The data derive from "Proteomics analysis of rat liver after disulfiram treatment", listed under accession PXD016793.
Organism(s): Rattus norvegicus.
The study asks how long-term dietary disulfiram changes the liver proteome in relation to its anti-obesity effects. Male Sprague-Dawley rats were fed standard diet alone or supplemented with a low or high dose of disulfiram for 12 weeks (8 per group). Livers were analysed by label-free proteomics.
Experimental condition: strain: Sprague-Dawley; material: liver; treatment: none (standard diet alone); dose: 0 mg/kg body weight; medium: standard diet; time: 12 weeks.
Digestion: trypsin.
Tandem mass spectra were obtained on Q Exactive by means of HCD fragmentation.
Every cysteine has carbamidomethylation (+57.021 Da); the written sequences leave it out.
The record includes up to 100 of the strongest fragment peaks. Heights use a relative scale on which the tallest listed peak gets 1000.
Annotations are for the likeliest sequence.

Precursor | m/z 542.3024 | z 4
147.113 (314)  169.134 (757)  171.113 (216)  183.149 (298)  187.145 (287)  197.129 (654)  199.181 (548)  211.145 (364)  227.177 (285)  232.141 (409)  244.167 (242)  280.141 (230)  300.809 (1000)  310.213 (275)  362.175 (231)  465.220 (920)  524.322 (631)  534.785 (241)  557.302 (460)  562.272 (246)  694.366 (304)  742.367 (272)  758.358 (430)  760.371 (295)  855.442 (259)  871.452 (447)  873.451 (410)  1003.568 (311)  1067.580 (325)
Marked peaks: y2 at 232.141, b3 at 280.141, internal LPV at 310.213, b5 at 465.220, y5-CH4SO at 557.302, b6 at 562.272, y6-CH4SO at 694.366, b8-H2O at 742.367, y6 at 758.358, b8 at 760.371, b9-H2O at 855.442, y7 at 871.452, b9 at 873.451, y18-H2O++ at 1003.568, y9 at 1067.580
Hits:
  AAHANPPTLLLPVIHM(+15.99)LEGR 0.90
Chemical formula: C97H160N28O26S; Theoretical neutral mass: 2165.1779 Da; Mass error: +1.2 ppm; Matched intensity: 48%; Backbone bonds with an ion: 9 of 19; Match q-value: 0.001; Protein: Mannosyl-oligosaccharide glucosidase (Mogs, O88941); Location: 504-523; Organism: Rattus norvegicus; Precursor neutral mass: 2165.180 Da; Residues the ladder does not order: A1-H3, A4-N5, P7-T8, P12-V13, H15-E18, G19-R20